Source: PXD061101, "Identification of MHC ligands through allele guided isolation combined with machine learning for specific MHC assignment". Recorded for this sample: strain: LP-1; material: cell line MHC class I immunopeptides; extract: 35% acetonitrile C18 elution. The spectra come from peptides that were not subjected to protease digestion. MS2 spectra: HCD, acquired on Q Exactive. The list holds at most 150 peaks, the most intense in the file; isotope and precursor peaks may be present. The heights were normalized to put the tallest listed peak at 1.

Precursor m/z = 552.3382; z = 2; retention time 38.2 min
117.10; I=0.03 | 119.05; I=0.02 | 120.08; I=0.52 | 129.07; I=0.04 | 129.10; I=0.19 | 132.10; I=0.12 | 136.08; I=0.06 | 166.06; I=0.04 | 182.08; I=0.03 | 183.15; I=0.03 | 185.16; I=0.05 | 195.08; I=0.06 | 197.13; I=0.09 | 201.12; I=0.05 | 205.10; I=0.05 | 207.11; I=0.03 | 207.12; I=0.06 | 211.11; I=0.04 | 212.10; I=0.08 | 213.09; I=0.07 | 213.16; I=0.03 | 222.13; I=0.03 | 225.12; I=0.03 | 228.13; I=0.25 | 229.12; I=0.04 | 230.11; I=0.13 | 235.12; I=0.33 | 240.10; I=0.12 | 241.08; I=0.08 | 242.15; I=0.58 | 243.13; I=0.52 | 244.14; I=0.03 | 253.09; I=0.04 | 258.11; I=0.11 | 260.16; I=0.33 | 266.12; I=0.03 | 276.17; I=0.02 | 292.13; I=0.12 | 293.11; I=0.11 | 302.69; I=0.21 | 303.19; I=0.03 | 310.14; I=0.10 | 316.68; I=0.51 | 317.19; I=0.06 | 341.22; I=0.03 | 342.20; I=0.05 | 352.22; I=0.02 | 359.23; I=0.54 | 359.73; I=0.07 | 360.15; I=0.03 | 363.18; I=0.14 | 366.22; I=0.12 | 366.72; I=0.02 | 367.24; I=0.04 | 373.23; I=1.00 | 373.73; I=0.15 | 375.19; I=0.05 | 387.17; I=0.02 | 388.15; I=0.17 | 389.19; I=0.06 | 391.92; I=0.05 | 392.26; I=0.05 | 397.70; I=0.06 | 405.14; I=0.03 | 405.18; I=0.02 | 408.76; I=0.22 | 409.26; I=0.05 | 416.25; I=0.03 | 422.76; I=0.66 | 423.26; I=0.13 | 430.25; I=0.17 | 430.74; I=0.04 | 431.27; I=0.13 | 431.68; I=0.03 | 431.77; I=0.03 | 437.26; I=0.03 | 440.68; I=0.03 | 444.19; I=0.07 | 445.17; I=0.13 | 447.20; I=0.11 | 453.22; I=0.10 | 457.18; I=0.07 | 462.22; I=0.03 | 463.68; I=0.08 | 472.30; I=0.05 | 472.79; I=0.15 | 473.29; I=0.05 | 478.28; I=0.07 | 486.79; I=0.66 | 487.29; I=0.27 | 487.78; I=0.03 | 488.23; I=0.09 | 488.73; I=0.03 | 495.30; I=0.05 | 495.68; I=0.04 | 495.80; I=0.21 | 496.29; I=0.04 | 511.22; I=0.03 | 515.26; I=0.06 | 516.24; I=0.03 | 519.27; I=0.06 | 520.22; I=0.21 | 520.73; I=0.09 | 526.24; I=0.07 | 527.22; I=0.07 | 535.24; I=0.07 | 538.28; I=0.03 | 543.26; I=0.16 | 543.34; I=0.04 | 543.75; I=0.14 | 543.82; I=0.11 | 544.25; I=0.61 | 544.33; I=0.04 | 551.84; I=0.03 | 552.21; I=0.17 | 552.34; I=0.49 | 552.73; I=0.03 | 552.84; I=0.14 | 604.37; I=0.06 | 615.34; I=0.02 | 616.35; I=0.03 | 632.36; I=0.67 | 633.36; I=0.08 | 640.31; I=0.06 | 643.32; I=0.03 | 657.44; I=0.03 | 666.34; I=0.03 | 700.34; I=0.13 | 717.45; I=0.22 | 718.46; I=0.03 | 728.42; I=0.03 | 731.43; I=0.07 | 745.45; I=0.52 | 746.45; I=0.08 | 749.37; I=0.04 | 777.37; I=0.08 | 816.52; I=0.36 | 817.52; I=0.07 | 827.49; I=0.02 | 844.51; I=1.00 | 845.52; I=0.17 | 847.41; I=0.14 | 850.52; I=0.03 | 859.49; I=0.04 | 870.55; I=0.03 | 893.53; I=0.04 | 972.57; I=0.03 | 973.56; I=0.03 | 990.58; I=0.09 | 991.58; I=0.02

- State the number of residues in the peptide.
  Residues: 9.

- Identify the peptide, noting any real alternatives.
  LPRQHLVQL (confident)

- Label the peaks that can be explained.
  844.51 is b7 | 373.23 is b6++ | 632.36 is b5 | 422.76 is b7++ | 486.79 is b8++ | 242.15 is y2-H2O | 359.23 is y3 | 243.13 is y2-NH3 | 745.45 is b6 | 316.68 is b5++ | 552.34 is p++ | 816.52 is a7 | 260.16 is y2 | 228.13 is int VQ | 717.45 is a6 | 495.80 is y8++ | 845.52 is b7 isotope | 373.73 is b6++ isotope | 552.84 is p++ isotope | 423.26 is b7++ isotope | 132.10 is y1 | 543.82 is p-NH3++ | 990.58 is y8 | 746.45 is b6 isotope | 633.36 is b5 isotope | 478.28 is b4-NH3 | 817.52 is a7 isotope | 731.43 is int PRQHLV | 604.37 is a5 | 317.19 is b5++ isotope | 495.30 is b4 | 185.16 is int LV-CO | 342.20 is y3-NH3 | 496.29 is y8++ isotope | 367.24 is b3 | 893.53 is y7 | 543.34 is p-H2O++ | 544.33 is p-NH3++ isotope | 266.12 is int QH | 341.22 is y3-H2O | 973.56 is y8-NH3 | 718.46 is a6 isotope | 213.16 is int LV | 972.57 is b8 | 728.42 is b6-NH3 | 244.14 is y2-NH3 isotope | 183.15 is a2 | 615.34 is b5-NH3 | 827.49 is b7-NH3
Likely co-fragmented peptide: QEFGVPHQY (2+, m/z 552.76): 182.08 is y1 | 258.11 is b2 | 310.14 is y2 | 405.18 is b3 | 447.20 is y3 | 544.25 is y4 | 643.32 is y5 | 700.34 is y6 | 847.41 is y7